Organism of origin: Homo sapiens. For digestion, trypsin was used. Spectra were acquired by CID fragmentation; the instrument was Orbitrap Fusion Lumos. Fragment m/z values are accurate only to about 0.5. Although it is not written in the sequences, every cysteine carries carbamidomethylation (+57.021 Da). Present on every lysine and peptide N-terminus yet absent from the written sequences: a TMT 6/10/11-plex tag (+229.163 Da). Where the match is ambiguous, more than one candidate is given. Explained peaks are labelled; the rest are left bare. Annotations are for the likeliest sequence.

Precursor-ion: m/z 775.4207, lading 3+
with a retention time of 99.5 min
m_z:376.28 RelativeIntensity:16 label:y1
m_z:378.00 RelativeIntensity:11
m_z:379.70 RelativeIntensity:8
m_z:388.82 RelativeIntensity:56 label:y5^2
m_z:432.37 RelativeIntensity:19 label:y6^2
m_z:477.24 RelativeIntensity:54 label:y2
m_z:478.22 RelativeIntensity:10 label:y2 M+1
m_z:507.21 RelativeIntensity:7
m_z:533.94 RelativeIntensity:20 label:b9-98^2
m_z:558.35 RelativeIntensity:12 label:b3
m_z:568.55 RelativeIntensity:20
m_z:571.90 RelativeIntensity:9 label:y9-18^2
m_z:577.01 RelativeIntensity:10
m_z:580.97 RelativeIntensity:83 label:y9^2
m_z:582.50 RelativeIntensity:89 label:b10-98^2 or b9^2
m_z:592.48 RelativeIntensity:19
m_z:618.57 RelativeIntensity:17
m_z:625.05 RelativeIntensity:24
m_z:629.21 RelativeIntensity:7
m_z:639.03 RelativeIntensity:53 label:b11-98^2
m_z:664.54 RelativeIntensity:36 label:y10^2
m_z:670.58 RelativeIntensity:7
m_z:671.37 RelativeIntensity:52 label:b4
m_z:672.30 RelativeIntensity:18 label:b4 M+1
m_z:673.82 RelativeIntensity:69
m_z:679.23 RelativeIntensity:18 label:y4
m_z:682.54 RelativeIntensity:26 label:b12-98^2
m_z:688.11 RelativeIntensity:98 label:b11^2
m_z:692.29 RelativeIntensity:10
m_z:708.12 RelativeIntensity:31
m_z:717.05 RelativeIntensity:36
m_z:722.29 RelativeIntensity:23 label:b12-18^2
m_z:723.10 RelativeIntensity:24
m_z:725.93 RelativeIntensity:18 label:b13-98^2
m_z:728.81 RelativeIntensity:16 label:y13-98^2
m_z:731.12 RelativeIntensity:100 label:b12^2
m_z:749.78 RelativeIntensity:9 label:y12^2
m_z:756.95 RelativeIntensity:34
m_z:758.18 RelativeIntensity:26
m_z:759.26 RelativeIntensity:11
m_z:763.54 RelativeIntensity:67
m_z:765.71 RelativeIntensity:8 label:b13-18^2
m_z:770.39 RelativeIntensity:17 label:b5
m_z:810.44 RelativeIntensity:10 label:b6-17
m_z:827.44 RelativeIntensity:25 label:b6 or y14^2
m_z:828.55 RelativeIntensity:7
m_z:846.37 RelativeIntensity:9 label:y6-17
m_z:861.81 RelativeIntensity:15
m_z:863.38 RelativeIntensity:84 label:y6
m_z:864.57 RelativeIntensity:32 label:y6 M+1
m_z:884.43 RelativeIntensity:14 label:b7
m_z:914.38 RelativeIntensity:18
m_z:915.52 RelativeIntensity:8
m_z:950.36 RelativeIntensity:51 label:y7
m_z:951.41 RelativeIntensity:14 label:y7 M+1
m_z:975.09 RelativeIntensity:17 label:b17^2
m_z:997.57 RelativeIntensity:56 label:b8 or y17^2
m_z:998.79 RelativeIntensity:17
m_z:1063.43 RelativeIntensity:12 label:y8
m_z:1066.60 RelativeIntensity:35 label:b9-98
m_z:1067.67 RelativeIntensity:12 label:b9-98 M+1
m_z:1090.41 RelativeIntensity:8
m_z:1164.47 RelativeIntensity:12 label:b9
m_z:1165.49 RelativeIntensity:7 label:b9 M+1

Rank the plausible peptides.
{"TVQLVGGLS(+79.97)PLSSPSDTK": "confident, 99%"}